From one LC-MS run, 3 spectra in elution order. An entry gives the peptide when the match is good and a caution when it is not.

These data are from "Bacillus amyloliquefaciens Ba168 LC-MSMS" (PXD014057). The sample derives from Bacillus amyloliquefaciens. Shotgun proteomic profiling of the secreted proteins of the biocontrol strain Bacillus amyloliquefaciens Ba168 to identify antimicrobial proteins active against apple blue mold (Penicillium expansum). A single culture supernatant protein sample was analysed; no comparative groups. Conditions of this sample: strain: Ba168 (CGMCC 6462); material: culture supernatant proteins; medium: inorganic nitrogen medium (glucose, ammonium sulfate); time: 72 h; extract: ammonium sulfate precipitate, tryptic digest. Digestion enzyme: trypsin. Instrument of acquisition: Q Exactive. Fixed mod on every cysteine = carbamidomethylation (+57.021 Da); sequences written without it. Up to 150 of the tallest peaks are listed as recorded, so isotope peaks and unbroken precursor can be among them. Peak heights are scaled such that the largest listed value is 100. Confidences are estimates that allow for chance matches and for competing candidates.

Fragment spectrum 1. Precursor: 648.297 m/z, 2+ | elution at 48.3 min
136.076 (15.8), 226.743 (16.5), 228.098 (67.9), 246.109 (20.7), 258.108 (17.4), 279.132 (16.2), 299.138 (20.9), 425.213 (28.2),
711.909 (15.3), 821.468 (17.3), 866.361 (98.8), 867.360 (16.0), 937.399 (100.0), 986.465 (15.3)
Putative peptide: SSALAYYDSYR
Estimated probability: 85%
Other contenders: something unlisted, 15%
Order not shown by the fragments: S1-A3, Y6-D8, S9-R11
Peak identities: 425.213: y3+; 866.361: y6+; 937.399: y7+; 246.109: b3+; 228.098: b3-H2O+; 136.076: immonium Y; 867.360: y6+ 13C

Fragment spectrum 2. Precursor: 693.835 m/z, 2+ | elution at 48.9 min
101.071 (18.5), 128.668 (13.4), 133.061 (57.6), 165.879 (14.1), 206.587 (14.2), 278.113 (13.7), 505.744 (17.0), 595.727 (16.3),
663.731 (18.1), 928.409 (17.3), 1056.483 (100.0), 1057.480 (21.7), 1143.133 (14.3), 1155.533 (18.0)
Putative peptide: NELTHADFQVVN
Estimated probability: 75%
Other contenders: something unlisted, 25%
Peak identities: 133.061: y1+; 928.409: b8+; 1056.483: b9+; 1155.533: b10+; 101.071: immonium Q; 1057.480: b9+ 13C

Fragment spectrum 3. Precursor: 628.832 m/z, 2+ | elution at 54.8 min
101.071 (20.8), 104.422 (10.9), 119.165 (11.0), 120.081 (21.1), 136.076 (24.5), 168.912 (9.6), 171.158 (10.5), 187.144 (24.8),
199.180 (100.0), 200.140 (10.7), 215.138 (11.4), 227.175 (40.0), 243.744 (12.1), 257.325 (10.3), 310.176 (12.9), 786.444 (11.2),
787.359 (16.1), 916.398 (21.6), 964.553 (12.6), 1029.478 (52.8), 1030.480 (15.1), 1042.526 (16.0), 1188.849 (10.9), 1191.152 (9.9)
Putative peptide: ILLEDFASGYK picked at isotope +1
Estimated probability: 80%
Other contenders: something unlisted, 20%
Peak identities: 310.176: y2+; 787.359: y7+; 916.398: y8+; 1029.478: y9+; 227.175: b2+; 199.180: a2+; 120.081: immonium F; 136.076: immonium Y; 1030.480: y9+ 13C